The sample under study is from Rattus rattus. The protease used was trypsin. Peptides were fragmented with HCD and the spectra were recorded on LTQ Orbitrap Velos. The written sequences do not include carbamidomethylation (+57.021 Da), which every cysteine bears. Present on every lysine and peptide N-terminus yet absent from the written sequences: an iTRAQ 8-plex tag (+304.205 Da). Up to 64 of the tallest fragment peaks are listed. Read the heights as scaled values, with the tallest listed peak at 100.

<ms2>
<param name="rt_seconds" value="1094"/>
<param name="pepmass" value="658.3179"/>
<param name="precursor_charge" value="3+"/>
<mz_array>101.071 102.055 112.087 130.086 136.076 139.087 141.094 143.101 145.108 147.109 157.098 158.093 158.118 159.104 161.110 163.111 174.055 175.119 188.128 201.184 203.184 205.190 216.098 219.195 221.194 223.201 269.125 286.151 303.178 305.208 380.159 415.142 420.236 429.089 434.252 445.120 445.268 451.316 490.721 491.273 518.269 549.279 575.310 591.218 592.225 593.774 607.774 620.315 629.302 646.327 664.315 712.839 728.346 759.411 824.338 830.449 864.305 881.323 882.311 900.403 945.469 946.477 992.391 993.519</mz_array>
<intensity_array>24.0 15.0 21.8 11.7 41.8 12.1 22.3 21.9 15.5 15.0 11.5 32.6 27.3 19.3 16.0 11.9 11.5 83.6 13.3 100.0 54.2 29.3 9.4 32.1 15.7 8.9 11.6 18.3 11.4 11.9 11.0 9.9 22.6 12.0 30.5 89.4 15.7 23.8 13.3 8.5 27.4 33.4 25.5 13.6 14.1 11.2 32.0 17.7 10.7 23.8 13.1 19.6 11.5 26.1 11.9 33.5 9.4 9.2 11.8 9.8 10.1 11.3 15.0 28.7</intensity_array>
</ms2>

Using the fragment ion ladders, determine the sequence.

The 3+ precursor ion, m/z 658.3179, has neutral mass 1971.932 Da.

Beginning at water plus a proton (19.018), read the y ions from the C-terminus:
y1 175.119: +156.101 = R
y2 303.178: +128.059 = Q
y4 518.269: +215.091 = a gap that fits N + T, or Q + S (order open)
y5 646.327: +128.058 = Q
y6 759.411: +113.084 = L/I
y7 830.449: +71.038 = A
y8 993.519: +163.070 = Y
Gap from the last y ion to MH+: 979.42 = a gap (residues unknown)

b ions: N-terminus first, starting mass one proton (1.007):
b1 434.252: +433.245 = E with the terminal +304.21
b2 549.279: +115.027 = D
b4 824.338: +275.059 = a gap that fits C(+57.02) + D (order open)

Given the precursor mass, the b ion at 824.338 and the y ion at 993.519 break bonds that are 156.09 apart: R

Together the steps give ED{275.059}RYALQ{215.091}QR, with each open stretch written as its mass. Each L may be isoleucine.

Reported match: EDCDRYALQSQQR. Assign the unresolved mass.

C(cam)D accounts for the 275.059 gap (calc. 275.058).
SQ accounts for the 215.091 gap (calc. 215.091).
Whole peptide: calculated 1971.938 Da, measured 1971.932.

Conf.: 0.99
Peaks accounted for: imm Q 101.07, imm E 102.06, imm R-17 112.09, imm Y 136.08, y1-17 158.09, y1 175.12, y2-17 286.15, y2 303.18, whole tag 305.21, b1 434.25, b5^2 490.72, y4 518.27, b2 549.28, y9^2 575.31, b7^2 607.77, y5-17 629.30, y5 646.33, b8^2 664.32, y11^2 712.84, b9^2 728.35, y6 759.41, b4 824.34, y7 830.45, y8 993.52